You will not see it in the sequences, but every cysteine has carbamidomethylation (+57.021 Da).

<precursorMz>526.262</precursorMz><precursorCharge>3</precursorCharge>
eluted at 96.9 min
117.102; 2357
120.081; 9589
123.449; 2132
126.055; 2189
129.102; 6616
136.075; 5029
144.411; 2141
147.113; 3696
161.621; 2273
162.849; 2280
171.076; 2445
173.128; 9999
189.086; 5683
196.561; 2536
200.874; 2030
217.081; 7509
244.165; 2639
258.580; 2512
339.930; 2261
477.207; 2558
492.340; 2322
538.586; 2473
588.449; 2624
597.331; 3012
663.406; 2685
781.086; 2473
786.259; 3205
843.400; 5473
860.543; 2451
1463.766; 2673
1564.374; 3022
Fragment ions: 120.081 = imm. F; 129.102 = y1-H2O; 147.113 = y1; 189.086 = a2; 217.081 = b2; 597.331 = y5; 843.400 = y7
Suggested sequence: SETVGFIMDHLEAK
Match probability: 90%
PTMs: none; Calculated mass: 1575.7603 Da; Intensity explained: 37%; Protein match: Medium-chain acyl-CoA ligase ACSF2, mitochondrial (ACSF2, A0A671YHJ5)

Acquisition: Biological source: Sparus aurata. Label-free shotgun proteomics of gilthead seabream liver to characterise the hepatic stress response. Three separate trials (overcrowding, repeated net handling with air exposure, and hypoxia) each compared a control group with a challenged group in triplicate tanks, with two fish sampled per tank. Conditions of this sample: material: liver; trial: overcrowding; time: 54 days. The enzyme used for digestion was trypsin. The data come from Q Exactive.